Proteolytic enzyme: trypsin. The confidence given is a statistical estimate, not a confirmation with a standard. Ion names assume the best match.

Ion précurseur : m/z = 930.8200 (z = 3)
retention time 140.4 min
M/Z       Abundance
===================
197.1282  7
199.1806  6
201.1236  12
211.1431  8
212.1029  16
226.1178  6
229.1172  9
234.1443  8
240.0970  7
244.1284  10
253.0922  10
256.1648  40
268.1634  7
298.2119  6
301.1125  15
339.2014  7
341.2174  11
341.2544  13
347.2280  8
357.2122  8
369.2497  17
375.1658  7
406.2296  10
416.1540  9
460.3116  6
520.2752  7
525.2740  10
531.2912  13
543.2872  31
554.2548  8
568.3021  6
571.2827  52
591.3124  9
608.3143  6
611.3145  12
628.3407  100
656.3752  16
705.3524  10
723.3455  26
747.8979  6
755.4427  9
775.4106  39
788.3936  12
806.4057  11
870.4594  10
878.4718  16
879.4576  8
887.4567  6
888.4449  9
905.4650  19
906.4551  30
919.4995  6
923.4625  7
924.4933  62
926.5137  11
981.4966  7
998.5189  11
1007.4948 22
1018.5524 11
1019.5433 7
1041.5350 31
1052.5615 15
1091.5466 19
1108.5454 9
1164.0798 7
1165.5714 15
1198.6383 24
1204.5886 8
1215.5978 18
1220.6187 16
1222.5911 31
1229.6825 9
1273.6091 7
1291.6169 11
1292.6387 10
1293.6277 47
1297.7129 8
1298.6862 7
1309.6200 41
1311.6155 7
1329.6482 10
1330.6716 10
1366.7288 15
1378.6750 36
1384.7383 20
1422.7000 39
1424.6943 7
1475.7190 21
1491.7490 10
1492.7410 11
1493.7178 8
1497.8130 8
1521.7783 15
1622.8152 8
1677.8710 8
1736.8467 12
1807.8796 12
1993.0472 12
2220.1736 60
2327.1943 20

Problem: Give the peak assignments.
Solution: 406.2296 [y4], 543.2872 [y5 +H], 656.3752 [y6 +L], 755.4427 [y7 +V], 870.4594 [y8 +D], 998.5189 [y9 +Q], 1198.6383 [y11 +SL], 1297.7129 [y12 +V], 1384.7383 [y13 +S], 1497.8130 [y14 +L], 2220.1736 [y20], 571.2827 [b5], 878.4718 [b8 +PPI], 1041.5350 [b9 +Y], 1293.6277 [b11 +HD], 1493.7178 [b13 +LS], 525.2740 [y5-18], 981.4966 [y9-17], 591.3124 [y11-17^2+], 1366.7288 [y13-18], 554.2548 [b5-17], 1475.7190 [b13-18], 788.3936 [b14-17^2+], 888.4449 [b16-17^2+], 416.1540 [YHD internal], 608.3143 [PPIYH internal], 723.3455 [PPIYHD internal]

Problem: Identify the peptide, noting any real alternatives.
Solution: KAQQDPPIYHDLSVSLQDVLHGTTK (prob. 0.99)

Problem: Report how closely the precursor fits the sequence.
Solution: The error is +1.2 ppm relative to the theoretical m/z of 930.8189.

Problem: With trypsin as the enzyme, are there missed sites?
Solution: 1 skipped, after K1.

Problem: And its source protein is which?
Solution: DnaJ homolog subfamily B member 13 (G4VQD2), residues 151 to 175.